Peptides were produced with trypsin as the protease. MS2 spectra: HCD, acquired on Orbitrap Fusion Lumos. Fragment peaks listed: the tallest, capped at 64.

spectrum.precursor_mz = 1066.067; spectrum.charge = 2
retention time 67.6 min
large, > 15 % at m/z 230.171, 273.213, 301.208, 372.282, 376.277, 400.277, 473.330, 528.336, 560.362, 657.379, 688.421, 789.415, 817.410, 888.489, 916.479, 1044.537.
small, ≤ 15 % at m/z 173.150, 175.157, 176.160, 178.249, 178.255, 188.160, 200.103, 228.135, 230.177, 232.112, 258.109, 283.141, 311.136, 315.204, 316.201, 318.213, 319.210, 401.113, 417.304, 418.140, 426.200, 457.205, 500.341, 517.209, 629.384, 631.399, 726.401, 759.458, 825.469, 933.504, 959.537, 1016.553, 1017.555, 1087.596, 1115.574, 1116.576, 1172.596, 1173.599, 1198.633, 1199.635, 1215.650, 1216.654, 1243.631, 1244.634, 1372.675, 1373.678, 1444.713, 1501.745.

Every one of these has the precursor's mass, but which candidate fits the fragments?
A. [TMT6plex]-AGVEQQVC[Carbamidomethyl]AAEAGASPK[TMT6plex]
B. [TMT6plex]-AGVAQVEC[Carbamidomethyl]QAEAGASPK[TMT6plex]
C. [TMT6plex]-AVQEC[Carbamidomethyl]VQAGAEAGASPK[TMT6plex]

[TMT6plex]-AVQEC[Carbamidomethyl]VQAGAEAGASPK[TMT6plex] (C). b and y ion matches: 12 for A, 15 for B and 21 for C.

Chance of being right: 99%
Fragment annotation:
376.28,y1
473.33,y2
560.36,y3
631.40,y4
688.42,y5
759.46,y6
959.54,y8
1016.55,y9
1087.60,y10
1215.65,y11
301.21,b1
400.28,b2
528.34,b3
657.38,b4
817.41,b5
916.48,b6
1044.54,b7
1115.57,b8
1172.60,b9
1243.63,b10
1372.68,b11
1198.63,y11-NH3
273.21,a1
372.28,a2
500.34,a3
629.38,a4
789.42,a5
888.49,a6
200.10,internal QA
228.14,internal VQ
258.11,internal QE
418.14,internal QEC[Carbamidomethyl]
517.21,internal VQEC[Carbamidomethyl]
230.17,whole tag
1017.56,y9 isotope
1116.58,b8 isotope
1173.60,b9 isotope
1199.64,y11-NH3 isotope
1216.65,y11 isotope
1244.63,b10 isotope